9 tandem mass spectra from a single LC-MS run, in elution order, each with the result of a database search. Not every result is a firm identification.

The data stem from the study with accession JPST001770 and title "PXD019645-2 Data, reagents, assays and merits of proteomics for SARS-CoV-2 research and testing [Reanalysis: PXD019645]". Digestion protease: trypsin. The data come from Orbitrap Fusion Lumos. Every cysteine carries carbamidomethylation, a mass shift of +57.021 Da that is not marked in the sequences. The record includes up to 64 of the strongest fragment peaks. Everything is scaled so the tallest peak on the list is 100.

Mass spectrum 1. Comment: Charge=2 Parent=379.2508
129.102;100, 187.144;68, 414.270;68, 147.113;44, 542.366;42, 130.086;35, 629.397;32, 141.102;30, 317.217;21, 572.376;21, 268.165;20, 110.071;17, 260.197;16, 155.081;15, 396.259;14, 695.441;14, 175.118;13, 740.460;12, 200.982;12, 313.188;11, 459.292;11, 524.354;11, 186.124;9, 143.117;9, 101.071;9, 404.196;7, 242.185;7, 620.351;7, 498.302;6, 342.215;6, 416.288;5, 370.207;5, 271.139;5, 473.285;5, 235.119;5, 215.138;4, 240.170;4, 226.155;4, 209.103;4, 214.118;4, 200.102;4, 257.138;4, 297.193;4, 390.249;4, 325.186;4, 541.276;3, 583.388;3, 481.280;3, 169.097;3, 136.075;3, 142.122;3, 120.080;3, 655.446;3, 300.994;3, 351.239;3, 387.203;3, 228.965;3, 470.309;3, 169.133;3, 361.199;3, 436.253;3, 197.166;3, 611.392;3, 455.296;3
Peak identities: 147.113 = y1, 260.197 = y2, 542.366 = y5, 629.397 = y6, 313.188 = b3, 370.207 = b4, 498.302 = b5, 611.392 = b6, 129.102 = y1-H2O, 130.086 = y1-NH3, 242.185 = y2-H2O, 481.280 = b5-NH3, 297.193 = b6-H2O++, 342.215 = a4, 470.309 = a5, 583.388 = a6, 396.259 = internal PGKL
Leading candidate: KSPGKLK
Probability correct: 80%
Lower-ranked matches: KGAQIIK, 10%
Another sequence also explains some of the peaks.

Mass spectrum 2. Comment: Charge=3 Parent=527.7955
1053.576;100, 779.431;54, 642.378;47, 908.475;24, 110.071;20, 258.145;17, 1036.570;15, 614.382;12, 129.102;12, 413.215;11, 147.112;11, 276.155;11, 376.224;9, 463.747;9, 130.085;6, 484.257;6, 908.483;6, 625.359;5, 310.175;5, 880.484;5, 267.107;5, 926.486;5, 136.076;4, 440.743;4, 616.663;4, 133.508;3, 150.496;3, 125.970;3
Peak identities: no assignments
Leading candidate: unidentified

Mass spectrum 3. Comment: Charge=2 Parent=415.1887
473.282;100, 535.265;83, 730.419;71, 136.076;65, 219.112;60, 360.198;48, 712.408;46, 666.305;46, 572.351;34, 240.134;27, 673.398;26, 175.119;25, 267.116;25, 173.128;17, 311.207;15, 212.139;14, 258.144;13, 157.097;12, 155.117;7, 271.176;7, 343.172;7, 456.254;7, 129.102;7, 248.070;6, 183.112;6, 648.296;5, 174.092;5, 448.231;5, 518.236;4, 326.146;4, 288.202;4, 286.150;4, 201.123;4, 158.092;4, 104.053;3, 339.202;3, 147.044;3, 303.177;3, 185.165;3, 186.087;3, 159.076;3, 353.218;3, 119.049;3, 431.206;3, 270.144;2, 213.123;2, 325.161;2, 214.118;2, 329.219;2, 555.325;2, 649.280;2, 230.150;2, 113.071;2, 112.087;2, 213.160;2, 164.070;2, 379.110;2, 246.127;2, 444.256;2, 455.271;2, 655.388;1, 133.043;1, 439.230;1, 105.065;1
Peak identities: no assignments
Leading candidate: no reliable match

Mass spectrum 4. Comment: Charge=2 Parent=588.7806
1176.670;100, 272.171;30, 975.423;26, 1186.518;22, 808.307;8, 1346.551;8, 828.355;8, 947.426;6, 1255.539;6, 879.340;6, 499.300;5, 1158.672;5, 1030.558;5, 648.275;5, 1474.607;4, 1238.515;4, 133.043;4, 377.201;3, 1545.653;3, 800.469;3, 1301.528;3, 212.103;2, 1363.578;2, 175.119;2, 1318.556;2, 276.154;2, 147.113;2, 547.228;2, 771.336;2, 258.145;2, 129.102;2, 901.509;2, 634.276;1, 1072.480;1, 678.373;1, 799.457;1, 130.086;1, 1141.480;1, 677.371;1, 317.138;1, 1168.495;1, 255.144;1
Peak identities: no assignments
Leading candidate: no confident match
Part of the spectrum fits: CRPGYHGFPNCQACTCDPR, 4+, precursor 588.99. Ions: 175.119 = y1, 272.171 = y2, 317.138 = b2, 547.228 = y4, 634.276 = b5, 648.275 = y5, 771.336 = b6, 808.307 = y6, 828.355 = b7, 879.340 = y7, 975.423 = b8, 1072.480 = b9, 1186.518 = b10, 1346.551 = b11, 1474.607 = b12, 1545.653 = b13

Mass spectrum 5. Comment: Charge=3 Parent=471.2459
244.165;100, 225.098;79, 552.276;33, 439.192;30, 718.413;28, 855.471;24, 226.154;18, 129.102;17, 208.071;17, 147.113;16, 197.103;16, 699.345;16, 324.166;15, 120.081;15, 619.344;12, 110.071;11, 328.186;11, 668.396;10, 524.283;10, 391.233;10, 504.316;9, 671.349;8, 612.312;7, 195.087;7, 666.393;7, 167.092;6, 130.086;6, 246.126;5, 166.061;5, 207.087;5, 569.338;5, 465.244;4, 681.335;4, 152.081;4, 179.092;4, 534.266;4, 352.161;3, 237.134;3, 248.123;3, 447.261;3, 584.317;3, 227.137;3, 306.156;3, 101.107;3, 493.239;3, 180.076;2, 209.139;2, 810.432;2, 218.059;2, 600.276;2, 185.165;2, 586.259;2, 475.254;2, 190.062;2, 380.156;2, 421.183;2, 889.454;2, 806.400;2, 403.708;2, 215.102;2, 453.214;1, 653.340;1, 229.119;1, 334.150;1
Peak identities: no assignments
Leading candidate: unknown

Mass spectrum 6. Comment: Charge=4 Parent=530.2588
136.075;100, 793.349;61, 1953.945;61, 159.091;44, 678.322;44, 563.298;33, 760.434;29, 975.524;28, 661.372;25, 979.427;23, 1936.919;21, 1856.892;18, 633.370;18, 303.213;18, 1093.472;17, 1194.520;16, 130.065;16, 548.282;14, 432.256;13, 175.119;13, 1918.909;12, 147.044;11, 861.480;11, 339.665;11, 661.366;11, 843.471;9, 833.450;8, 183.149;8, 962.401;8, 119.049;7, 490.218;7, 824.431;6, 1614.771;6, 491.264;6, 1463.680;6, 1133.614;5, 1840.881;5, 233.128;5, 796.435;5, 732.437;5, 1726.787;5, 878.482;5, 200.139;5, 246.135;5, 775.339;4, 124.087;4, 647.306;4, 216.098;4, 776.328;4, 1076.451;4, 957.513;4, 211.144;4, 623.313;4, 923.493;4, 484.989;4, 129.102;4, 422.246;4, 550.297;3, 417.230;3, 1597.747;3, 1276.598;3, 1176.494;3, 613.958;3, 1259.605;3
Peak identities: no assignments
Leading candidate: no confident match

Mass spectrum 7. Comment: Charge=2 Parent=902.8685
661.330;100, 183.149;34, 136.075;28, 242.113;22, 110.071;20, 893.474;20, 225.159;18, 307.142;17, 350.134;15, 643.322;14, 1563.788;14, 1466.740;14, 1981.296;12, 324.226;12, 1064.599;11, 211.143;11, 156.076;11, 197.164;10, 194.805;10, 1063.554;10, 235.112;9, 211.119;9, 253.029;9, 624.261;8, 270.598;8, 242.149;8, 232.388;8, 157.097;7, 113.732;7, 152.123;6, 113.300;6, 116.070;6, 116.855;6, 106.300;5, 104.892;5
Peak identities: no assignments
Leading candidate: no peptide assigned

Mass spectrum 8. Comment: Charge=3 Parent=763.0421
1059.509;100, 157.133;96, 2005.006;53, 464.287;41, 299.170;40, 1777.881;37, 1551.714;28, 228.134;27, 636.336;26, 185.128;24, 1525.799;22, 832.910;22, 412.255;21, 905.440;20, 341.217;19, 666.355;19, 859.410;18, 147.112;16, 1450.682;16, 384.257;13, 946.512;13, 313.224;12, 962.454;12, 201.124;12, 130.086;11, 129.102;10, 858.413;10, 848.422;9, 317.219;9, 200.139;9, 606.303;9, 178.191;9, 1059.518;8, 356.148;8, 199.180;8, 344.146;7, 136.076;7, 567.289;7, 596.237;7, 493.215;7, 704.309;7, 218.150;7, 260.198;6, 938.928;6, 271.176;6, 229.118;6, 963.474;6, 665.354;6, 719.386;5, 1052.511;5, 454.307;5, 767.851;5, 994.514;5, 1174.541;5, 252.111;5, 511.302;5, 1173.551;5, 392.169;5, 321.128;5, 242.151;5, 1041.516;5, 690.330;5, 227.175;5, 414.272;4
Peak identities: no assignments
Leading candidate: not identified

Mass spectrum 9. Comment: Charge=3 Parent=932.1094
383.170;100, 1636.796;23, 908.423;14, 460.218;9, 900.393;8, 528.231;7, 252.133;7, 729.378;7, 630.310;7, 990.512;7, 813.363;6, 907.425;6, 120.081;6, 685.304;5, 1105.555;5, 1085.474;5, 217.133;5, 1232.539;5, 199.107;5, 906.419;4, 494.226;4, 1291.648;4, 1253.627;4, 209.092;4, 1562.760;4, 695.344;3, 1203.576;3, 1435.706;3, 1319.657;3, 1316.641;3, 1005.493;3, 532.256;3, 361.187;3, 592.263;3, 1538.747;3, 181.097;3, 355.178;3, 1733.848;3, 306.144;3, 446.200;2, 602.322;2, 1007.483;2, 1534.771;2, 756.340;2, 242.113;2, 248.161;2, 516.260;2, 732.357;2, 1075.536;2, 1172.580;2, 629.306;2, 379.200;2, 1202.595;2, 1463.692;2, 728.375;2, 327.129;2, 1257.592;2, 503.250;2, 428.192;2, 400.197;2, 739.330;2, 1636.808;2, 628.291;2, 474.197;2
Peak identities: no assignments
Leading candidate: no confident match